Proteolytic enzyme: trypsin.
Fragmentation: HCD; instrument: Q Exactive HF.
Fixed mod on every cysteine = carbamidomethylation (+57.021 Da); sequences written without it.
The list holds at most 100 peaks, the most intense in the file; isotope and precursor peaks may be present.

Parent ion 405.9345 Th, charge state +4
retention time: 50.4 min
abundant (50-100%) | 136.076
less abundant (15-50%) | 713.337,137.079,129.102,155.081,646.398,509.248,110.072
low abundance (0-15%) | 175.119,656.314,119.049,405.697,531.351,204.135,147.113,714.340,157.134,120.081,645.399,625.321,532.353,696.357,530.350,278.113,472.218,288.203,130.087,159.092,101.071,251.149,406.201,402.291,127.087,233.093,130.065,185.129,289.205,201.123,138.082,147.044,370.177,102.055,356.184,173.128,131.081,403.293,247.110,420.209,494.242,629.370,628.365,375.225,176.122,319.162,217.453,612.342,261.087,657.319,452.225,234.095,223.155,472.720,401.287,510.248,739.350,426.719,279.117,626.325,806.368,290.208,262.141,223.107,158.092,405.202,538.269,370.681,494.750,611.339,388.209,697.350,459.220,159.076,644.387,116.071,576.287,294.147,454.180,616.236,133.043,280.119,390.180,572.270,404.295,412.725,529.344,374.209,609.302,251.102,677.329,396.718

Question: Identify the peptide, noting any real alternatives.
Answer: YSTHLHLAEDCM(+15.99)K
Estimated confidence: 0.99
Other possibilities: none in contention

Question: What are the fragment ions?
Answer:
* 136.076 = Y immonium
* 137.079 = Y immonium iso1
* 129.102 = y1-H2O
* 110.072 = H immonium
* 147.113 = y1
* 130.087 = y1-NH3
* 233.093 = b2-H2O
* 138.082 = Y immonium iso2
* 370.177 = b6^2
* 102.055 = E immonium
* 739.350 = b6
* 426.719 = b7^2
* 223.107 = a2
* 370.681 = b6^2 iso1
* 388.209 = HLH internal
* 294.147 = y2
* 454.180 = y3
* 133.043 = C(cam) immonium
* 390.180 = y3-CH4SO
* 251.102 = b2

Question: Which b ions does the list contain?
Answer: b2, b6 and b7.

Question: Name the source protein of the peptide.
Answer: Syntaxin-binding protein 1 (STXBP1, P61764), residues 344 to 356.

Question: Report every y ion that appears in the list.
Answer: y1, y2 and y3.